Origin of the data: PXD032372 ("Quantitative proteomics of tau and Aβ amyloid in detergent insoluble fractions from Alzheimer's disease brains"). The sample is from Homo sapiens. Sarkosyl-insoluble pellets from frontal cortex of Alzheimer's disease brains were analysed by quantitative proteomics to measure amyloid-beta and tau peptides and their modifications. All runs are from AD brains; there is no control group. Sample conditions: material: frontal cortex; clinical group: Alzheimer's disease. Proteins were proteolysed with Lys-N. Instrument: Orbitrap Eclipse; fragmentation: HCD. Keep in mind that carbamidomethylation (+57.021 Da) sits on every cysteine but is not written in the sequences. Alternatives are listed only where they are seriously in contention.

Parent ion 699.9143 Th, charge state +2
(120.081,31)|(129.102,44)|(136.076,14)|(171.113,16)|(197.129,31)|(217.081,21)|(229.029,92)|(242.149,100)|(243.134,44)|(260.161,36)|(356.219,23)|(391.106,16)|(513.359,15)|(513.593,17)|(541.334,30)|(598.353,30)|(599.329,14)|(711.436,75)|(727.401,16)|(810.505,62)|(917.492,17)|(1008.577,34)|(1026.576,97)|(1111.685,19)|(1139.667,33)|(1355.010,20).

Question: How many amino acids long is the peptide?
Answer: 13 residues.

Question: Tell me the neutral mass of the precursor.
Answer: 1397.814 Da, i.e. (m/z − 1.00728) × 2.

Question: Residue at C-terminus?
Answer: Leucine or isoleucine [L/I].

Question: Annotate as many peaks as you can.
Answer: 260.161 [y2 +QL]; 541.334 [b5]; 598.353 [b6 +G]; 711.436 [b7 +I]; 356.219 [b7 2+]; 810.505 [b8 +V]; 1026.576 [b10 +SE]; 1139.667 [b11 +L]; 242.149 [y2-H2O]; 243.134 [y2-NH3]; 1008.577 [b10-H2O]; 171.113 [internal LG]; 217.081 [internal SE]

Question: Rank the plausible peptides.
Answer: {"KADLLGIVSELQL": "99%"}